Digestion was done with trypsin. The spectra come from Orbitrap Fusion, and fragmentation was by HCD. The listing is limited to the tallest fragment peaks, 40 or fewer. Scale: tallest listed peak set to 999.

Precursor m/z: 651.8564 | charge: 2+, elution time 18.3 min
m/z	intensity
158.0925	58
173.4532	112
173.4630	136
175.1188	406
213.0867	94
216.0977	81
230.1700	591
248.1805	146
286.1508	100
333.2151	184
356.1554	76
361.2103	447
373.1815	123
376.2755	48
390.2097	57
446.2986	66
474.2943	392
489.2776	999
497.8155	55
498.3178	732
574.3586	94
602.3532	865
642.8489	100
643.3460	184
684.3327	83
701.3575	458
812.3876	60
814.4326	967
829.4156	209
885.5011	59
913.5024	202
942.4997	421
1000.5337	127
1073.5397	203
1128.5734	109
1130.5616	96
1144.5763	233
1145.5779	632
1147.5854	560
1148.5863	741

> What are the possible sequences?
(tmt)-MLQPDVSQR
Probability: 99%

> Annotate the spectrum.
489.2776: y4, 814.4326: b5, 602.3532: b3, 230.1700: cleaved tag, 701.3575: y6, 361.2103: b1, 942.4997: y8, 175.1188: y1, 474.2943: b2, 829.4156: y7, 913.5024: b6, 643.3460: precursor-NH3(2+), 333.2151: a1, 1000.5337: b7, 373.1815: y3-NH3, 642.8489: precursor-H2O(2+), 286.1508: y2-NH3, 574.3586: a3, 213.0867: int(PD), 684.3327: y6-NH3, 216.0977: int(SQ), 446.2986: a2, 812.3876: y7-NH3, 885.5011: a6, 158.0925: y1-NH3, 390.2097: y3